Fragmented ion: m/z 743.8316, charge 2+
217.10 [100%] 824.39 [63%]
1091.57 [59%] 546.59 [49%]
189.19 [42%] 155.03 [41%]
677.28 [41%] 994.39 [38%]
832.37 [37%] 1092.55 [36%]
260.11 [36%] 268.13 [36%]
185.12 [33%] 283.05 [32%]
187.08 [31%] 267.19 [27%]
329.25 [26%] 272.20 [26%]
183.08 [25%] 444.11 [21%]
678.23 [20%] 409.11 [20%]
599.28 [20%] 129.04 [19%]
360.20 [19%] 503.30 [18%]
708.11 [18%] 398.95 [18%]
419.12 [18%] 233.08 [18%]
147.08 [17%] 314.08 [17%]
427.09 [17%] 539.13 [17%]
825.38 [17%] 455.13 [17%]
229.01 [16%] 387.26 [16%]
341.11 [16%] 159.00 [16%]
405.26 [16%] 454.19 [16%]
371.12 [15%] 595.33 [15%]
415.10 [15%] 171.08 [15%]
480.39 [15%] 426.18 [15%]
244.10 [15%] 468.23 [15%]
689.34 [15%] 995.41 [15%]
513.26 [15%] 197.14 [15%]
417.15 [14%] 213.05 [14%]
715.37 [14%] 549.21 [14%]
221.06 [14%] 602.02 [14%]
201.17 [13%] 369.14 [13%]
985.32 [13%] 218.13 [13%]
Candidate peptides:
- S[Phospho]EVPGIFCAGADLK | confident, 99%
Mods: phosphorylation on S1 | Elemental formula: C62H100N15O23PS | Precursor error: -5.9 ppm | Explained intensity: 29% | From protein: Methylglutaconyl-CoA hydratase, mitochondrial (Auh, F1LU71) | Species: Rattus norvegicus | Neutral mass: 1485.649 Da | Order not fixed by the main ion series: S1-V3, G5-I6, C8-A9, G10-D12
Ions assigned: 824.39 is y8; 1091.57 is y11; 546.59 is y11²⁺; 677.28 is y7; 994.39 is y10; 1092.55 is y11 isotope; 260.11 is y2; 678.23 is y7 isotope; 129.04 is y1-H2O; 503.30 is y5; 147.08 is y1; 825.38 is y8 isotope; 995.41 is y10 isotope

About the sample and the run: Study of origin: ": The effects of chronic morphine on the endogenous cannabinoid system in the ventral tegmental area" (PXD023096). The sample comes from Rattus norvegicus. Experimental condition: strain: Sprague Dawley; material: ventral tegmental area tissue; extract: RIPA lysate, SDS-PAGE in-gel trypsin digest. The spectra were recorded on Orbitrap Fusion Lumos. Fragment m/z values are accurate only to about 0.5.